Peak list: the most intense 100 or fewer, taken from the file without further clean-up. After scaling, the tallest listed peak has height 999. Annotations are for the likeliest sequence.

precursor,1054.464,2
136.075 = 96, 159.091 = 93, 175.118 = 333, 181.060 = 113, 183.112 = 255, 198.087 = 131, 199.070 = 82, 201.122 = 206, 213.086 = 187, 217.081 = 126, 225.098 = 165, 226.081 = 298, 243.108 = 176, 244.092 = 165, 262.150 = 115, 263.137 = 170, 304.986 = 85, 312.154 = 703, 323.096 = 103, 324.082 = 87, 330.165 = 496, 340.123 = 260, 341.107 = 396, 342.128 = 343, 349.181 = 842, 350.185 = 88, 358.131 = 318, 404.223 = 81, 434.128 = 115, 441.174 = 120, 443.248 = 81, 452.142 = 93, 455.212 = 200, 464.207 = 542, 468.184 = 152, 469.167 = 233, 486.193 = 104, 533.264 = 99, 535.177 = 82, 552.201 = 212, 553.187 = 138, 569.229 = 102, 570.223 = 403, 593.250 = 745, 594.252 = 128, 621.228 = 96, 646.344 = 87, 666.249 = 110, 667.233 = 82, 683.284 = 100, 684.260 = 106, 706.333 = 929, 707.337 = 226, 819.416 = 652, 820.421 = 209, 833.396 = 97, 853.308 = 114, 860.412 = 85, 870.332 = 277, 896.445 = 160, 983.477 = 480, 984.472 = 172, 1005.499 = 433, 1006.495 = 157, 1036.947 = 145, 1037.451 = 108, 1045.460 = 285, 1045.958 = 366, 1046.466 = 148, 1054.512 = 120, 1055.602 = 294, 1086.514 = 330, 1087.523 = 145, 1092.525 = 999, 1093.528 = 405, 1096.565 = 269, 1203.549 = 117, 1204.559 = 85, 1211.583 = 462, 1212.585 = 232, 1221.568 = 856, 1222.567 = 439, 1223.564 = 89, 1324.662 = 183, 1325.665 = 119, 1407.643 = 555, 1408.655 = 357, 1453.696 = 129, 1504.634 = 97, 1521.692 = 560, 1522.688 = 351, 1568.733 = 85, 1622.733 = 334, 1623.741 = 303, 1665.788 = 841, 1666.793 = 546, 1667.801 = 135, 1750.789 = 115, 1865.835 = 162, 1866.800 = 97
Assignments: 1092.53 (y_9), 706.33 (y_6), 1221.57 (y_10), 349.18 (y_3), 593.25 (y_5), 819.42 (y_7), 1521.69 (y_12), 1407.64 (y_11), 464.21 (y_4), 1222.57 (y_10+i), 1005.50 (y_8), 1093.53 (y_9+i), 341.11 (b_3-NH3), 1045.96 (parent-H2O²⁺+i), 1408.66 (y_11+i), 1522.69 (y_12+i), 1622.73 (y_13), 175.12 (y_1), 358.13 (b_3), 1623.74 (y_13+i), 226.08 (b_2-NH3), 1045.46 (parent-H2O²⁺), 870.33 (b_7-NH3), 340.12 (b_3-H2O), 469.17 (b_4-NH3), 707.34 (y_6+i), 820.42 (y_7+i), 243.11 (b_2), 225.10 (b_2-H2O), 244.09 (int. DQ), 1865.84 (y_15), 1006.50 (y_8+i), 468.18 (b_4-H2O), 1046.47 (parent-H2O²⁺+2i), 594.25 (y_5+i), 217.08 (int. ES), 1203.55 (y_10-H2O), 1750.79 (y_14), 262.15 (y_2), 684.26 (b_6-NH3), 486.19 (b_4), 569.23 (b_5-H2O), 159.09 (immonium W), 1223.56 (y_10+2i), 350.19 (y_3+i), 1204.56 (y_10-H2O+i), 199.07 (int. ES-H2O)
Peptide: QNDQTNWESWLLEDSSR [0.99]
Share of listed intensity explained: 59% | Protein: Nuclear pore complex protein Nup214 (Nup214, Q80U93) | Order not shown by the fragments: Q1-N2

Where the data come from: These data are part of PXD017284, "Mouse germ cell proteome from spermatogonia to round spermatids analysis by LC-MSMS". The sample derives from Mus musculus. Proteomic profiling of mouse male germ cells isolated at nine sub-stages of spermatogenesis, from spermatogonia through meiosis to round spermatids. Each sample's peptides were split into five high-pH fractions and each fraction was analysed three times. Conditions of this sample: material: male germ cells; fraction: fraction 1. Peptides were generated by digestion with trypsin. Instrument: Q Exactive HF (fragmentation by HCD).